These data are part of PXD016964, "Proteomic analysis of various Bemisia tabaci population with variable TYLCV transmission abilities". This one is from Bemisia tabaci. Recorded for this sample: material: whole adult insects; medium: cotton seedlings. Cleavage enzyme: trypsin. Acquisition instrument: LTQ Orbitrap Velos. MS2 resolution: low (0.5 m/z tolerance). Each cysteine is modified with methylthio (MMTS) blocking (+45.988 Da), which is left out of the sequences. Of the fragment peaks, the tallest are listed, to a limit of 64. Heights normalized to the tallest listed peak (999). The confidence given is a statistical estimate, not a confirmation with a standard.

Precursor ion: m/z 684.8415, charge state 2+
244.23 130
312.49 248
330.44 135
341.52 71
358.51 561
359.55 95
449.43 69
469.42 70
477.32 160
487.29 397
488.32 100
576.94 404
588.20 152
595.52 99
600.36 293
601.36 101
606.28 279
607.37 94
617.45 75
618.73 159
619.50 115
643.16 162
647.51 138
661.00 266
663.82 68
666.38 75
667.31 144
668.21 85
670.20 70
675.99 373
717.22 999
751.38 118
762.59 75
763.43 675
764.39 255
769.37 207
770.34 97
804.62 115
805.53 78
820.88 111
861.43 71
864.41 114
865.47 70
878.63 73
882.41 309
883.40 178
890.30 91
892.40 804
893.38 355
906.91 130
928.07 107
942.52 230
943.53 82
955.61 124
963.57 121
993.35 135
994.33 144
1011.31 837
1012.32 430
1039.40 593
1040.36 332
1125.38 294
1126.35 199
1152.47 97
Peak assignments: 244.23 y2, 487.29 y4, 600.36 y5, 763.43 y6, 892.40 y7, 1039.40 y8, 1152.47 y9, 576.94 y9 2+, 477.32 b4, 606.28 b5, 769.37 b6, 882.41 b7, 1125.38 b9, 588.20 b5-H2O, 751.38 b6-H2O, 864.41 b7-H2O, 449.43 a4, 675.99 prec-H2O 2+, 488.32 y4 isotope, 601.36 y5 isotope, 607.37 b5 isotope, 764.39 y6 isotope, 770.34 b6 isotope, 865.47 b7-H2O isotope, 883.40 b7 isotope, 893.38 y7 isotope, 1040.36 y8 isotope, 1126.35 b9 isotope
Best match: DTLFEYLENPK (90%)
Modified residues: none; Share of listed intensity explained: 52%; Bonds covered: 7 of 10; Measured neutral mass: 1367.668 Da; Residues whose order the peaks leave open: D1-T2, E8-N9, P10-K11